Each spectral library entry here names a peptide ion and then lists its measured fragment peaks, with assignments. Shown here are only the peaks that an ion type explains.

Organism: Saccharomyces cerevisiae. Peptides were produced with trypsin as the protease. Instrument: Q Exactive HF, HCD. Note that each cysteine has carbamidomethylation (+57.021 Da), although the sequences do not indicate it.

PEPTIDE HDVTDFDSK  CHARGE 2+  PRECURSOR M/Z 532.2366
110.0717	100	Imm-H
120.0811	26	Imm-F
129.1026	54	y1-H2O
130.0866	16	y1-NH3
147.1130	23	y1
173.1284	4	internal VT-CO
183.1124	6	internal VT-H2O
187.1083	10	internal DV-CO
201.1238	39	internal VT
215.1028	7	internal DV
216.1342	11	y2-H2O
217.1181	9	y2-NH3
234.1450	50	y2
253.0936	48	b2
316.1518	5	internal DVT
334.1511	15	b3-H2O
349.1724	10	y3
352.1617	12	b3
435.1998	5	b4-H2O
479.1788	6	internal TDFD
496.2423	13	y4
550.2310	5	b5-H2O
568.2357	19	b5
611.2700	4	y5
712.3162	10	y6
715.3060	5	b6
811.3818	13	y7
830.3306	18	b7
926.4102	21	y8
Confidence in the match: almost certain, 99%